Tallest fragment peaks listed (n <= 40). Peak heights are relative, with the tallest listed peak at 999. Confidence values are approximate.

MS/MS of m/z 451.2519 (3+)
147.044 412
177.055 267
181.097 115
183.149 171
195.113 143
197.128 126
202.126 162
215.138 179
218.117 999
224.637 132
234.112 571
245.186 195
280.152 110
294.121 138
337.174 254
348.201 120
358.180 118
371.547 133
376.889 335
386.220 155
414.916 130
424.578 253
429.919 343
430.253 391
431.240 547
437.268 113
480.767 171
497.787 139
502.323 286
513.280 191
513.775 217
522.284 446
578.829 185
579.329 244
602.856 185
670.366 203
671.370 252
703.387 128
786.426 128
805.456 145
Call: M[Oxidation]PIHQNLKELL - 90%
PTMs: oxidation on M1
Monoisotopic mass: 1350.7330 Da
Error: +0.7 ppm
Share of listed intensity explained: 26%
Bonds covered: 4 of 10
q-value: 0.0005
Source protein: Phosphatidylinositol-3-phosphate phosphatase MTMR1 (MTMR1, Q13613)
Observed mass: 1350.734 Da
Order not fixed by the main ion series: P2-I3, H4-L7, K8-E9
Interpreted peaks: b2-64 (181.097); y2 (245.186); b3 (358.180); precursor-64^3+ (429.919); precursor-64^3+ isotope (430.253); b4-64 (431.240); y8^2+ (497.787); y4 (502.323); y10^2+ (602.856); b7-64 (786.426)

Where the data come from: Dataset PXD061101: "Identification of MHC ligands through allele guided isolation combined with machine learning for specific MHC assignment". The sample analysed here came from Homo sapiens. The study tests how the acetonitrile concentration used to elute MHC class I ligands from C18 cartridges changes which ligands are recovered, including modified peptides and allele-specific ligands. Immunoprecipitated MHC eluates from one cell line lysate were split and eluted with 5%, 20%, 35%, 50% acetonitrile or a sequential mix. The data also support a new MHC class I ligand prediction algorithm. W6/32 immunoprecipitation of MHC class I from CHAPS lysates, TFA elution, split onto C18 Sep-Pak with 5/20/35/50% ACN or sequential elution, C18 desalting; nanoLC (EASY-nLC 1200, C18-AQ, 44 min) on Orbitrap Exploris 480 / Q Exactive, DDA. Protease: none. The experiment used HCD for fragmentation.